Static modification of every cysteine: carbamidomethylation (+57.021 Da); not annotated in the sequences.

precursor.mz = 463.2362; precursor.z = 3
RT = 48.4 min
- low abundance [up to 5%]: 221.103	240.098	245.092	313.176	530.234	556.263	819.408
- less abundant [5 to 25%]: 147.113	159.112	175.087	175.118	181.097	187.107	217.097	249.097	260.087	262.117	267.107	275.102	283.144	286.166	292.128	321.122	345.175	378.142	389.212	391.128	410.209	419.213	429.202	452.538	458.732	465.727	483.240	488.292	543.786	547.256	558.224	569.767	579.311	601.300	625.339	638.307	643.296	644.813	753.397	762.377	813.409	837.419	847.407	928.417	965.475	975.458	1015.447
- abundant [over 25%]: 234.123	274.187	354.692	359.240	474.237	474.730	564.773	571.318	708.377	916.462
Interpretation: VSDGIYQHVDVR
Posterior probability: 0.99
Modified residues: none; Molecular formula: C60H94N18O20; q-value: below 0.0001
Assignments: a2 (159.112) | y1 (175.118) | b2 (187.107) | int(SDG) (260.087) | y2 (274.187) | y5++ (313.176) | y3 (389.212) | y7++ (458.732) | y9++ (543.786) | y10++ (601.300) | y5 (625.339) | y11++ (644.813) | y6 (753.397) | y7 (916.462)
Apparently also in the isolation window: NFYQEHPDLAR, charge 3, m/z 463.89; its peaks: b2 (262.117) | y3 (359.240) | y5 (571.318) | y6 (708.377) | y7 (837.419) | y8 (965.475)

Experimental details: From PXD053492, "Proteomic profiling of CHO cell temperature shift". Sample from Cricetulus griseus. Protease: trypsin. The instrument was Orbitrap Eclipse, and the fragmentation method was HCD.